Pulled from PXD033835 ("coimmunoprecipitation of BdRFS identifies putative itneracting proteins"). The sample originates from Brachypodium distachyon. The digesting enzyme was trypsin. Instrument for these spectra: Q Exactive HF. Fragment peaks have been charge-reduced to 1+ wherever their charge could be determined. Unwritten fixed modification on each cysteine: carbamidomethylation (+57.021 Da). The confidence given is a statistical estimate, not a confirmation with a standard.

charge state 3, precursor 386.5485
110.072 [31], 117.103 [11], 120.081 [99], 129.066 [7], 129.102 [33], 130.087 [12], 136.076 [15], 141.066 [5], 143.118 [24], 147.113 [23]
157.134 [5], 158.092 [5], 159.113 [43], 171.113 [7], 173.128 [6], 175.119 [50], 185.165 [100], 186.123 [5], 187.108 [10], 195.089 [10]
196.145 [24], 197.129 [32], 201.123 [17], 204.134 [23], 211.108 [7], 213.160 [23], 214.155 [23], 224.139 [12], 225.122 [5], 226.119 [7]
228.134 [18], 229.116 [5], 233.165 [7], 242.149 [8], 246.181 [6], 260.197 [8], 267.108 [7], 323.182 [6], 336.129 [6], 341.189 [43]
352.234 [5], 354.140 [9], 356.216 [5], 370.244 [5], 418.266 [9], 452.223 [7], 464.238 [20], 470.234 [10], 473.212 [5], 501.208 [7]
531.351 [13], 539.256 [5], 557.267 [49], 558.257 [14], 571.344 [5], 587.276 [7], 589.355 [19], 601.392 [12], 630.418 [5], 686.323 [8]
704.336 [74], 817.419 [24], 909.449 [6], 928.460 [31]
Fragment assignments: 110.072 (immonium H) | 120.081 (immonium F) | 129.102 (y1-H2O) | 130.087 (y1-NH3) | 147.113 (y1) | 185.165 (a2) | 186.123 (y2-H2O) | 187.108 (y2-NH3) | 195.089 (internal HG) | 204.134 (y2) | 213.160 (b2) | 214.155 (internal QL-CO) | 228.134 (internal VQ) | 242.149 (internal QL) | 267.108 (internal EH) | 323.182 (y3-H2O) | 336.129 (internal SEH-H2O) | 341.189 (y3) | 354.140 (internal SEH) | 452.223 (y4-H2O) | 464.238 (y8-H2O^2) | 470.234 (y4) | 501.208 (internal FSEH) | 539.256 (y5-H2O) | 557.267 (y5) | 686.323 (y6-H2O) | 704.336 (y6) | 817.419 (y7) | 928.460 (y8-NH3)
Sequence: LVQLFSEHGK
Probability: 99%
Matched intensity: 63%
Backbone bonds with an ion: 8 of 9
Species: Brachypodium distachyon
Precursor neutral mass: 1156.624 Da
Residues whose order the peaks leave open: L1-V2